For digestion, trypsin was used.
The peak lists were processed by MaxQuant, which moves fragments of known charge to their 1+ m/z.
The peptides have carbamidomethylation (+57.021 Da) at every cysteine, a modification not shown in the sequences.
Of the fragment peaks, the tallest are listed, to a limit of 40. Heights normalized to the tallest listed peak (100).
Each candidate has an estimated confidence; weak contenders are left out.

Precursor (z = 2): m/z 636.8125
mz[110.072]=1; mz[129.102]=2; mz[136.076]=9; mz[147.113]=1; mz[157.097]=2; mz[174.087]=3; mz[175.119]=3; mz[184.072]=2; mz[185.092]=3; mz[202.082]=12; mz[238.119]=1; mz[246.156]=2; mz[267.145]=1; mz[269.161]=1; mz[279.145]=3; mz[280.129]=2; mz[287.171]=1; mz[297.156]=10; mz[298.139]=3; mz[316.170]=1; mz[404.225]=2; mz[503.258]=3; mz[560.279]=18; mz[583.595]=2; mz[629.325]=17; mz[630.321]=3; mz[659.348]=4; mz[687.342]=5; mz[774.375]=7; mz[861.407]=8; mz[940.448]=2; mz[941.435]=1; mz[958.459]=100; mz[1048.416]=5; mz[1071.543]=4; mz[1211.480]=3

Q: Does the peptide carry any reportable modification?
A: No modification to report.

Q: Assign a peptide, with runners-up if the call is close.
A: NSLPSSGPETQR 0.99

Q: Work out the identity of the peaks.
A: 157.097 is int PS-CO, 174.087 is a2, 175.119 is y1, 184.072 is b2-H2O, 185.092 is int PS, 202.082 is b2, 287.171 is a3, 297.156 is b3-H2O, 298.139 is b3-NH3, 404.225 is y3, 630.321 is y5, 687.342 is y6, 774.375 is y7, 861.407 is y8, 940.448 is y9-H2O, 941.435 is y9-NH3, 958.459 is y9, 1071.543 is y10

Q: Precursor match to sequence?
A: Taking 636.8126 as the calculated m/z, the error equals -0.1 ppm.

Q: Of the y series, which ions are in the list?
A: y1, y3, y5, y6, y7, y8, y9 and y10.

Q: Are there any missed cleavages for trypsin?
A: It has none.